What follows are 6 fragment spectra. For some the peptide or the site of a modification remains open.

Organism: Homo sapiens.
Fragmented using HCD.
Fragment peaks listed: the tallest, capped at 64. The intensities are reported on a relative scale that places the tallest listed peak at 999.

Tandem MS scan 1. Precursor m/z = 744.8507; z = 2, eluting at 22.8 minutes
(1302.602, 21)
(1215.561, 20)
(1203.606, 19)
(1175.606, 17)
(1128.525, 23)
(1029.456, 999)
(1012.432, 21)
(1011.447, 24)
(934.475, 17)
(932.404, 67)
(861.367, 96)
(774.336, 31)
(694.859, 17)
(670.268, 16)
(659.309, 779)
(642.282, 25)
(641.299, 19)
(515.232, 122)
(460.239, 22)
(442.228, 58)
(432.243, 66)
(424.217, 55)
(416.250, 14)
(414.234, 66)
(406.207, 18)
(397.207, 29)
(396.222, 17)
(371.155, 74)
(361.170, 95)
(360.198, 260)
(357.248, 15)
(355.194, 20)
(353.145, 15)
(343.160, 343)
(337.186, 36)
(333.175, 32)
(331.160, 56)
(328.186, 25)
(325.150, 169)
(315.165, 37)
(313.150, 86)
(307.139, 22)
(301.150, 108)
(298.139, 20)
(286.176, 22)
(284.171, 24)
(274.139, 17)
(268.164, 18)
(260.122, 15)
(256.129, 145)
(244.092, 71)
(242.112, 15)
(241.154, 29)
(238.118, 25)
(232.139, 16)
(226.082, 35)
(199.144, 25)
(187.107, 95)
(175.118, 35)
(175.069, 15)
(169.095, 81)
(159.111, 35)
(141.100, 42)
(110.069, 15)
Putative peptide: VSSSVPASDPSDGQR
Certainty: secure
Other candidates: -
Precursor mass error: +1.1 ppm | Neutral mass: 1487.687 Da
Marked peaks: 175.12 y1; 360.20 y3; 659.31 y6; 774.34 y7; 861.37 y8; 932.40 y9; 1029.46 y10; 515.23 y10 2+; 1128.53 y11; 1215.56 y12; 187.11 b2; 274.14 b3; 361.17 b4; 460.24 b5; 641.30 y6-H2O; 642.28 y6-NH3; 1011.45 y10-H2O; 1012.43 y10-NH3; 169.10 b2-H2O; 256.13 b3-H2O; 343.16 b4-H2O; 442.23 b5-H2O; 159.11 a2; 333.18 a4; 432.24 a5; 175.07 int SS; 268.16 int VPA; 355.19 int SVPA; 371.16 int PASD

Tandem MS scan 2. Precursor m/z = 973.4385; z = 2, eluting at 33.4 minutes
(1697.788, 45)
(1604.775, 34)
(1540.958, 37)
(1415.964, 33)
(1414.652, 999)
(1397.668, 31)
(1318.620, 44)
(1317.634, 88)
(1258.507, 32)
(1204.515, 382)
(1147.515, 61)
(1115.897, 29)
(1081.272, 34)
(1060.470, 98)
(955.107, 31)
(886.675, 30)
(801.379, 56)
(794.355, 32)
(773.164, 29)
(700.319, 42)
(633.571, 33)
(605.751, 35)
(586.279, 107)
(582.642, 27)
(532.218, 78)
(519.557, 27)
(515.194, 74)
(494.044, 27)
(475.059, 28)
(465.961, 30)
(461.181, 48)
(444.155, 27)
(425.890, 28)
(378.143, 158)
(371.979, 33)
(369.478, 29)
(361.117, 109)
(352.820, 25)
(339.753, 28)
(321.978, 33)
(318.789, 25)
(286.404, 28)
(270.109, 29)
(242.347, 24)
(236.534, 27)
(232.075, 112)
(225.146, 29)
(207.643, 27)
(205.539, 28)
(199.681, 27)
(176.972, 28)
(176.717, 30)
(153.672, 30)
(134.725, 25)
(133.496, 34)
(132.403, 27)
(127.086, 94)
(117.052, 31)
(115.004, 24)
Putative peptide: AC(cam)EK(carb)PIGSC(cam)VTNPC(cam)GPR
Certainty: favoured
Other candidates: (carb)-AC(cam)EKPIGSC(cam)VTNPC(cam)GPR (outside chance)
Neutral mass: 1944.862 Da
Marked peaks for the first candidate: 586.28 y5; 700.32 y6; 1060.47 y9; 1204.52 y11; 1414.65 y13; 232.08 b2; 361.12 b3; 532.22 b4; 1697.79 y15-NH3; 515.19 b4-NH3; 461.18 int C(cam)EK(carb)

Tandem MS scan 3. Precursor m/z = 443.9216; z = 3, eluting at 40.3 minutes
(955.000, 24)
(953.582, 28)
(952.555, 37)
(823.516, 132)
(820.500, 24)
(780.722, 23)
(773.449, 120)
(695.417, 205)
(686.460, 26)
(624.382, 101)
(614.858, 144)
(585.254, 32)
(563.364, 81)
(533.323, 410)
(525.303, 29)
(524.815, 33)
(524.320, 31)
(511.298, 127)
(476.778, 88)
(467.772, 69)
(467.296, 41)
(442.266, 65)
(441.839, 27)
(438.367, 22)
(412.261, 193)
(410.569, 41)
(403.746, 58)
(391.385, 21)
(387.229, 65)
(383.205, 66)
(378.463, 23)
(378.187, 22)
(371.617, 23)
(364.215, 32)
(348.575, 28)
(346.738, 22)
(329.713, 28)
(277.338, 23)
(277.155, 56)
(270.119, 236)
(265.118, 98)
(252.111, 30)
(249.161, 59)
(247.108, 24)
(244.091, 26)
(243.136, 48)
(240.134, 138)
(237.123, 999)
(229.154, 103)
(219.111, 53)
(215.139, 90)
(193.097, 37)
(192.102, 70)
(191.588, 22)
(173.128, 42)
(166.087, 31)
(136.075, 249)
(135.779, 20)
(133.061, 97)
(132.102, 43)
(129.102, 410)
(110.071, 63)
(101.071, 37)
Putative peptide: TYLEKAIKIHN
Certainty: secure
Other candidates: -
Precursor mass error: -1.7 ppm | Neutral mass: 1328.743 Da
Marked peaks: 133.06 y1; 270.12 y2; 383.21 y3; 192.10 y3 2+; 511.30 y4; 624.38 y5; 695.42 y6; 823.52 y7; 412.26 y7 2+; 952.56 y8; 476.78 y8 2+; 533.32 y9 2+; 614.86 y10 2+; 265.12 b2; 252.11 y2-H2O; 403.75 y7-NH3 2+; 467.77 y8-H2O 2+; 524.32 y9-H2O 2+; 524.82 y9-NH3 2+; 247.11 b2-H2O; 237.12 a2; 215.14 int LE-CO; 243.14 int LE; 249.16 int YL-CO; 277.16 int YL; 442.27 int LEKA; 110.07 imm. H; 136.08 imm. Y

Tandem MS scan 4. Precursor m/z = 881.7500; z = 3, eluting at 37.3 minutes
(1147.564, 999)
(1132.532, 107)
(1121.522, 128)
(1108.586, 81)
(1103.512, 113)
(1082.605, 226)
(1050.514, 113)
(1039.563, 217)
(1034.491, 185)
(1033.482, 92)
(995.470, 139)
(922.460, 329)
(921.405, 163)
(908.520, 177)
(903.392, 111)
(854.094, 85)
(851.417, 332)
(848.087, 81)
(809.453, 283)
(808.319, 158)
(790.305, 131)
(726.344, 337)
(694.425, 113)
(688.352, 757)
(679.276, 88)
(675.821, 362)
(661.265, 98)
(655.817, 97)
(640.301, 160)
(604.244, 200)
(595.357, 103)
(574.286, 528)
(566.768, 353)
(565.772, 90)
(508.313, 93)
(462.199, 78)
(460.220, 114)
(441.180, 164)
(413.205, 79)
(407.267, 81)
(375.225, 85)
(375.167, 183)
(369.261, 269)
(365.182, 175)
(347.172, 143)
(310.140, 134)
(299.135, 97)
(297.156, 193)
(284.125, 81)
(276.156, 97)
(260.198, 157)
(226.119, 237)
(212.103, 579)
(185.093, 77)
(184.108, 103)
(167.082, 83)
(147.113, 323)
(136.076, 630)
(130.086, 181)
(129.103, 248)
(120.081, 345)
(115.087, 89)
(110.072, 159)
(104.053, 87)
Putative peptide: EPTMYGEILSPNYPQAYPSEVEK selected as M+1
Certainty: favoured
Other candidates: EPTMYGEILSPN(deam)YPQAYPSEVEK (outside chance)
Neutral mass: 2642.228 Da (M+1 peak)
Marked peaks for the first candidate: 147.11 y1; 276.16 y2; 375.23 y3; 688.35 y6; 851.42 y7; 922.46 y8; 1050.51 y9; 1147.56 y10; 574.29 y10 2+; 655.82 y11 2+; 679.28 b6; 808.32 b7; 921.41 b8; 1034.49 b9; 1121.52 b10; 129.10 y1-H2O; 130.09 y1-NH3; 1033.48 y9-NH3; 565.77 y10-NH3 2+; 310.14 b3-H2O; 441.18 b4-H2O; 604.24 b5-H2O; 661.27 b6-H2O; 790.31 b7-H2O; 903.39 b8-H2O; 1103.51 b10-H2O; 167.08 int SP-H2O; 184.11 int PN-CO; 185.09 int SP; 212.10 int PN; 226.12 int PQ; 297.16 int PQA; 299.14 int SPN; 375.17 int PNY; 413.21 int PSEV; 460.22 int YPQA; 462.20 int SPNY; 104.05 imm. M; 136.08 imm. Y

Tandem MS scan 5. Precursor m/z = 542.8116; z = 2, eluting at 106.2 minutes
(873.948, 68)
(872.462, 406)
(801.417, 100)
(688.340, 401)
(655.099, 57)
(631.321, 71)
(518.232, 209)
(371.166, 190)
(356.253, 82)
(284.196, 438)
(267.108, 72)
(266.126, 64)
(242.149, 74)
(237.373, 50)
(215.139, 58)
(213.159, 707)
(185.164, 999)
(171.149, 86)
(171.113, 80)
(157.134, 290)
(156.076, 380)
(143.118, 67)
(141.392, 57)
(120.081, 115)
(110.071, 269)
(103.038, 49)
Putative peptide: LVALGLFSQH
Certainty: secure
Other candidates: -
Precursor mass error: +0.9 ppm | Neutral mass: 1083.609 Da
Marked peaks: 156.08 y1; 371.17 y3; 518.23 y4; 631.32 y5; 688.34 y6; 801.42 y7; 872.46 y8; 213.16 b2; 284.20 b3; 266.13 y2-H2O; 267.11 y2-NH3; 185.16 a2; 143.12 int VA-CO; 171.11 int VA; 242.15 int ALG; 110.07 imm. H; 120.08 imm. F

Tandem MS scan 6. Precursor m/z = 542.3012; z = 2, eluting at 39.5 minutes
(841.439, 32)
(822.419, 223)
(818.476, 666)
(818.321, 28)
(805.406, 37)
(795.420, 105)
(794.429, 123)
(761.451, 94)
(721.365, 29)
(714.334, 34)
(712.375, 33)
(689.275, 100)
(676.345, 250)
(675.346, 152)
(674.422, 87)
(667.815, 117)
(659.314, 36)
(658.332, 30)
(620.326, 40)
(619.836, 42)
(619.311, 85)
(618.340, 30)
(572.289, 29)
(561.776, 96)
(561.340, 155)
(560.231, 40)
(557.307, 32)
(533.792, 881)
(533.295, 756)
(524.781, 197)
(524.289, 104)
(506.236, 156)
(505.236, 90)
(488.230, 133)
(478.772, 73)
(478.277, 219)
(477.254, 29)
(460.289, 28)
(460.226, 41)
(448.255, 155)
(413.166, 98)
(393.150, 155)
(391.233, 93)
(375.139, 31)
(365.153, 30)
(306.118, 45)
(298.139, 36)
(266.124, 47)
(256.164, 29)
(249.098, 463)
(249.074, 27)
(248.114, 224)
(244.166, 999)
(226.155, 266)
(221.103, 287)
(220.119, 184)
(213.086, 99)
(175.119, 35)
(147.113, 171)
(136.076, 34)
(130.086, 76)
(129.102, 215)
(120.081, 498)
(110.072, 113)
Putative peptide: QHGSILGFPK
Certainty: secure
Other candidates: -
Precursor mass error: +0.5 ppm | Neutral mass: 1082.588 Da
Marked peaks: 147.11 y1; 244.17 y2; 391.23 y3; 448.26 y4; 561.34 y5; 674.42 y6; 761.45 y7; 818.48 y8; 478.28 y9 2+; 266.12 b2; 129.10 y1-H2O; 130.09 y1-NH3; 226.16 y2-H2O; 248.11 b2-H2O; 249.10 b2-NH3; 306.12 b3-NH3; 393.15 b4-NH3; 506.24 b5-NH3; 618.34 b6-H2O; 619.31 b6-NH3; 676.35 b7-NH3; 822.42 b8-H2O; 533.30 p-H2O 2+; 533.79 p-NH3 2+; 110.07 imm. H; 120.08 imm. F